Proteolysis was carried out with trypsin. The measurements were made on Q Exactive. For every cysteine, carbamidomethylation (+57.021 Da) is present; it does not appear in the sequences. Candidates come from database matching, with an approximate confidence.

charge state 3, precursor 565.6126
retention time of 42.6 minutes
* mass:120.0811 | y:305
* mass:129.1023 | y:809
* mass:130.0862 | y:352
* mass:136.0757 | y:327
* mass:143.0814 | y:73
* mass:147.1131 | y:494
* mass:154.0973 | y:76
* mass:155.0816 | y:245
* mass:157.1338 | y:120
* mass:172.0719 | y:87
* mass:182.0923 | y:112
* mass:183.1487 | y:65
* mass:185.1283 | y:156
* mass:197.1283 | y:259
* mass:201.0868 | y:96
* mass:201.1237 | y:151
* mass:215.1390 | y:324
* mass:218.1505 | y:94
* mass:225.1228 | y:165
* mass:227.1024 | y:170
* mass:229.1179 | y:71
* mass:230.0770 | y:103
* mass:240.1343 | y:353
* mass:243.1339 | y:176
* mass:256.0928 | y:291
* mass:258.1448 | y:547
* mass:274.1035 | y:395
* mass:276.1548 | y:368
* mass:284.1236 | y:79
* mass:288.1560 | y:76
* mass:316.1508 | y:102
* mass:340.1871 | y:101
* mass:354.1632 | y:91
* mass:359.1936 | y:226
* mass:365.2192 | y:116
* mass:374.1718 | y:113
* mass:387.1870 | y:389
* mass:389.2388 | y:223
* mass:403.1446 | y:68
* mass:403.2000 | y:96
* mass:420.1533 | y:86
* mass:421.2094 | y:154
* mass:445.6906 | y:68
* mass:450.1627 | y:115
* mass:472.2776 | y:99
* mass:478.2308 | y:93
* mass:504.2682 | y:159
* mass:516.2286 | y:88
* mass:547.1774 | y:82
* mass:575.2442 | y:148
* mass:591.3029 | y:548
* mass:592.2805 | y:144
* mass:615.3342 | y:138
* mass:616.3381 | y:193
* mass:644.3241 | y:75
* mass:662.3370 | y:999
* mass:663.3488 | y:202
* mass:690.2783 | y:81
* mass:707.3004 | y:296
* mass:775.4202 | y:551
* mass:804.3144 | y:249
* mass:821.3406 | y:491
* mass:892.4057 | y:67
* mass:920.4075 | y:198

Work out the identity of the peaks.
147.11 y1+ +K; 276.15 y2+ +E; 389.24 y3+ +I; 504.27 y4+ +D; 591.30 y5+ +S; 662.34 y6+ +A; 775.42 y7+ +I; 258.14 b2+ +KE; 421.21 b3+ +Y; 478.23 b4+ +G; 592.28 b5+ +N; 707.30 b6+ +D; 821.34 b7+ +N; 920.41 b8+ +V; 129.10 y1-H2O+; 130.09 y1-NH3+; 644.32 y6-H2O+; 240.13 b2-H2O+; 403.20 b3-H2O+; 575.24 b5-NH3+; 690.28 b6-NH3+; 804.31 b7-NH3+; 157.13 IA-CO internal; 172.07 GN internal; 185.13 IA internal; 201.12 DI-CO internal; 215.14 IE-CO internal; 225.12 IE-H2O internal; 229.12 DI internal; 230.08 ND internal; 243.13 IE internal; 256.09 ASD-H2O internal; 274.10 ASD internal; 316.15 SDI internal; 387.19 IASD internal; 450.16 YGND internal; 136.08 Imm-Y

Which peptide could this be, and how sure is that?
KEYGNDNVIASDIEK (prob. 99%)

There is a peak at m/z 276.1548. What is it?
m/z: 276.1548 | Ion: y2+ | Description: the last 2 residues (EK), charge 1+

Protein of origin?
NAD-dependent epimerase/dehydratase domain-containing protein (TDE_2401, Q73JL7), residues 25 to 39.

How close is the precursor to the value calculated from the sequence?
m/z (calc) = 565.6126; error = 0.0 ppm.